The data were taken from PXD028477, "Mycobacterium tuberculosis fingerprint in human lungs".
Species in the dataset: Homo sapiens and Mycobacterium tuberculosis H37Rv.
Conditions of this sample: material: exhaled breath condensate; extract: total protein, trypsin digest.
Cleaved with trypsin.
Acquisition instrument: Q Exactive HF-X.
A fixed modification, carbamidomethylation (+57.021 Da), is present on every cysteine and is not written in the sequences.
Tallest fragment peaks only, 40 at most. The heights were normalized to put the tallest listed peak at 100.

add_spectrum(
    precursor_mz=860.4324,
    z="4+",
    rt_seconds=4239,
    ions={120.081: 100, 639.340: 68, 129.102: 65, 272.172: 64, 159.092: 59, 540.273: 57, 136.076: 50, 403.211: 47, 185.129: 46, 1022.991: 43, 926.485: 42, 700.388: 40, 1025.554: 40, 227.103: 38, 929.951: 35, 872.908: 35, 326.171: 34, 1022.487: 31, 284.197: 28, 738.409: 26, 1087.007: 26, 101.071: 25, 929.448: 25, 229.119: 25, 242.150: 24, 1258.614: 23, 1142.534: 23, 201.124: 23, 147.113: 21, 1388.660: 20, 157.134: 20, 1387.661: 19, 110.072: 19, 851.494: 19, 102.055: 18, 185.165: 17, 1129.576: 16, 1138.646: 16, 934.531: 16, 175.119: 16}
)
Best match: VEKELTPEVLQEWLDELEEMM[Oxidation]LVVHMPR
Match probability: 65%
Could also be: VEKELTPEVLQEWLDELEEM[Oxidation]MLVVHMPR (confidence 35%)
The site of the modification is ambiguous.
Protein match: Antithrombin-III (SERPINC1, P01008)
Position in protein: 327-354
Taxon: Homo sapiens
Interpreted peaks (best match):
* 101.071 = immonium Q
* 102.055 = immonium E
* 110.072 = immonium H
* 159.092 = immonium W
* 175.119 = y1
* 201.124 = a2
* 227.103 = internal-PE
* 229.119 = b2
* 242.150 = internal-LQ
* 272.172 = y2
* 326.171 = internal-PEV
* 403.211 = y3
* 540.273 = y4
* 639.340 = y5
* 700.388 = b6
* 738.409 = y6
* 851.494 = y7
* 872.908 = y14^2
* 926.485 = b8
* 929.448 = y15^2
* 929.951 = y15^2 isotope
* 934.531 = y8-CH4SO
* 1022.487 = y16^2
* 1022.991 = y16^2 isotope
* 1025.554 = b9
* 1087.007 = y17^2
* 1129.576 = y9
* 1138.646 = b10
* 1142.534 = y18-NH3^2
* 1258.614 = y10
* 1387.661 = y11
* 1388.660 = y11 isotope